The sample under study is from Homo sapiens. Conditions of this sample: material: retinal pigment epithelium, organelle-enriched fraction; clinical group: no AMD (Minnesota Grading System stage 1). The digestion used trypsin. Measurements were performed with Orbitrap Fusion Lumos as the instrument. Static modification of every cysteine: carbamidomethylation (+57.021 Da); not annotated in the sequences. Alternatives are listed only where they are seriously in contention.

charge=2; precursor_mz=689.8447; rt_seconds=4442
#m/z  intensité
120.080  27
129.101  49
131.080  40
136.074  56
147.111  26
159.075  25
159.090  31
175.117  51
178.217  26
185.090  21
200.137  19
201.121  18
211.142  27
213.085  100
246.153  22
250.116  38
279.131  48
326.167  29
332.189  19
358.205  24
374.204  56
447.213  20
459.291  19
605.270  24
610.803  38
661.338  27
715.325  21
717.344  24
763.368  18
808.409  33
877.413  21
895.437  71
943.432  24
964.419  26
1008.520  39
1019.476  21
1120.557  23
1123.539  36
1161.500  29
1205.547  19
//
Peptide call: SAPDISFTIDANK
P(correct): 99%
Could also be: none
PTMs: none
Elemental formula: C60H95N15O22
Theoretical neutral mass: 1377.6776 Da
Precursor mass error: -2.0 ppm
Explained intensity: 37%
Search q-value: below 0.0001
Protein match: Dystrobrevin alpha (DTNA, Q9Y4J8)
Location: 458-470
Species: Homo sapiens
Fragment matches: 895.437 y8 | 129.101 y1-H2O | 131.080 a2 | 1008.520 y9 | 610.803 y11^2 | 1123.539 y10 | 808.409 y7 | 326.167 internal-PDI | 120.080 immonium F | 661.338 y6 | 147.111 y1 | 159.075 b2 | 447.213 y4 | 332.189 y3